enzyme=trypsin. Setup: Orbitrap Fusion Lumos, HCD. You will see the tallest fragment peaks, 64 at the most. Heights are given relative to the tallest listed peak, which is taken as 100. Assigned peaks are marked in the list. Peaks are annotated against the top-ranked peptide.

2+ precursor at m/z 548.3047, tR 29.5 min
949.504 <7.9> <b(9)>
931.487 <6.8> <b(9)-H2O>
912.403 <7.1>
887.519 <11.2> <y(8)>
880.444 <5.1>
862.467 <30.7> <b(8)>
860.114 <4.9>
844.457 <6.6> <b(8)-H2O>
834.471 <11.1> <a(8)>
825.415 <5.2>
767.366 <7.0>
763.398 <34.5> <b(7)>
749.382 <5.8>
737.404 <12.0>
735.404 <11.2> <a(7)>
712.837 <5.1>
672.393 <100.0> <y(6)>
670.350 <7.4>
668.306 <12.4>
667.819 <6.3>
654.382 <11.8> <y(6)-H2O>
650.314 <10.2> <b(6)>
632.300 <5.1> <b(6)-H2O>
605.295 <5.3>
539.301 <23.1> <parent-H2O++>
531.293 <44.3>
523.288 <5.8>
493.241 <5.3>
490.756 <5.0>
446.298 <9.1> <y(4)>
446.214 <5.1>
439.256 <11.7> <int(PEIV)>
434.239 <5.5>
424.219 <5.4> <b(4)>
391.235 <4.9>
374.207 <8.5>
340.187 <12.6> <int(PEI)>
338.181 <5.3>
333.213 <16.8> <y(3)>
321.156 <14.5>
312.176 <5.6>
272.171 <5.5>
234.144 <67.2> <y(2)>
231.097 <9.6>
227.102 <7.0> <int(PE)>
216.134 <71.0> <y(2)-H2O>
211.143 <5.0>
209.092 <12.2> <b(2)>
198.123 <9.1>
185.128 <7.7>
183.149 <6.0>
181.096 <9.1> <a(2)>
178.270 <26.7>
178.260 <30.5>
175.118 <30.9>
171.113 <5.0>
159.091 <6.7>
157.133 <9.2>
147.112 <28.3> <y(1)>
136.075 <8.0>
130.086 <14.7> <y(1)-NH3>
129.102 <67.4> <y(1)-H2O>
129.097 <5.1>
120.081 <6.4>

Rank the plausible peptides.
(-17.03)-QPSKPEIVSK [99%]

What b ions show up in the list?
b2, b4, b6, b7, b8 and b9.